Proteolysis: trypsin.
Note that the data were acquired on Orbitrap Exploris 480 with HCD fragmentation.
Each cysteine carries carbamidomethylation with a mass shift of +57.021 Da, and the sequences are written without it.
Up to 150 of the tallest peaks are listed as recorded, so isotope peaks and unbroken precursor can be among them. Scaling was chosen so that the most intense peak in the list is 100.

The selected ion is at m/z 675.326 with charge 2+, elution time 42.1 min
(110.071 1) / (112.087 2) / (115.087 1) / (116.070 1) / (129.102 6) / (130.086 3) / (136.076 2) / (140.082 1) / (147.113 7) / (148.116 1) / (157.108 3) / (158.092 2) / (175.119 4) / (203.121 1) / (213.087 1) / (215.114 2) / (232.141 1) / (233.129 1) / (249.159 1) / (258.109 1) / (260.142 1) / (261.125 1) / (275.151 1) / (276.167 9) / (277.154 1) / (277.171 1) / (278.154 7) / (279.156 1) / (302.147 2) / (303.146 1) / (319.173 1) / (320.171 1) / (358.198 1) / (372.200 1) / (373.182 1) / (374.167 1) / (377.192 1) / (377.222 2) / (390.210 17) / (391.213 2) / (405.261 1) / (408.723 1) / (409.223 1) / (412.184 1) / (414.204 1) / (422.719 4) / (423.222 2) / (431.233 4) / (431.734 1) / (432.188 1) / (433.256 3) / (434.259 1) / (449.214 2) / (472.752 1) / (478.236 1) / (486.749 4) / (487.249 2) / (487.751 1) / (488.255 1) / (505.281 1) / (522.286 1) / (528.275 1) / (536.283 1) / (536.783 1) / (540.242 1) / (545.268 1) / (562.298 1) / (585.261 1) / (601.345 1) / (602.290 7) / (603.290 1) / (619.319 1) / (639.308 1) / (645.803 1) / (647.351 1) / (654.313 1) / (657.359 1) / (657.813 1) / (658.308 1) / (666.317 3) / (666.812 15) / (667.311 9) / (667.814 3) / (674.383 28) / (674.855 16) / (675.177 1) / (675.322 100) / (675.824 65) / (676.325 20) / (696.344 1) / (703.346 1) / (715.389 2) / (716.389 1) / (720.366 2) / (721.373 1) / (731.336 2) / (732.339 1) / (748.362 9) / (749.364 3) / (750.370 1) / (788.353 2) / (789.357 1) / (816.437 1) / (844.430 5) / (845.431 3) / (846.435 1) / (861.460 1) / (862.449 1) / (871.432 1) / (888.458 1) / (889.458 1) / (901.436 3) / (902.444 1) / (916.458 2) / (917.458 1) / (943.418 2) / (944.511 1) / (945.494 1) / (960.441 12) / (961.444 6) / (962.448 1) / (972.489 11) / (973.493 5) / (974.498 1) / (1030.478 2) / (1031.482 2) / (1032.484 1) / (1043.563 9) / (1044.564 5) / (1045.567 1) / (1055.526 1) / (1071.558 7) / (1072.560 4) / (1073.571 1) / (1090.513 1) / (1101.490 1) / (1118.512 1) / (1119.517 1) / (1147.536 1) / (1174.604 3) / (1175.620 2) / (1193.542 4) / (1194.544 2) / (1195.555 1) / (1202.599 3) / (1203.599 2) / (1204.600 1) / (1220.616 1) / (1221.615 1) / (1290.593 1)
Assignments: 175.12 y1, 232.14 y2, 319.17 y3, 390.21 y4, 602.29 y6, 731.34 y7, 788.35 y8, 901.44 y9, 1030.48 y10, 1193.54 y11, 320.17 b2, 449.21 b3, 562.30 b4, 619.32 b5, 748.36 b6, 960.44 b8, 1031.48 b9, 1118.51 b10, 157.11 y1-H2O, 158.09 y1-NH3, 215.11 y2-NH3, 302.15 y3-NH3, 372.20 y4-H2O, 373.18 y4-NH3, 585.26 y6-NH3, 303.15 b2-NH3, 432.19 b3-NH3, 545.27 b4-NH3, 414.20 b7-H2O++, 943.42 b8-NH3, 1101.49 b10-NH3, 720.37 a6, 1090.51 a10, 666.32 prec-H2O++, 666.81 prec-NH3++, 675.32 prec++, 213.09 internal PD, 112.09 imm R-NH3, 136.08 imm Y, 391.21 y4 isotope, 603.29 y6 isotope, 667.31 prec-NH3++ isotope, 667.81 prec-NH3++ 2nd isotope, 675.82 prec++ isotope, 676.33 prec++ 2nd isotope, 721.37 a6 isotope, 732.34 y7 isotope, 749.36 b6 isotope, 750.37 b6 2nd isotope, 789.36 y8 isotope, 902.44 y9 isotope, 961.44 b8 isotope, 962.45 b8 2nd isotope, 1032.48 b9 isotope, 1119.52 b10 isotope, 1194.54 y11 isotope, 1195.56 y11 2nd isotope
Interpretation: RYELGEPDASGR (secure)
Mods: none
Bond coverage: 10 of 11
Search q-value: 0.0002
Precursor neutral mass: 1348.637 Da
Order not shown by the fragments: P7-D8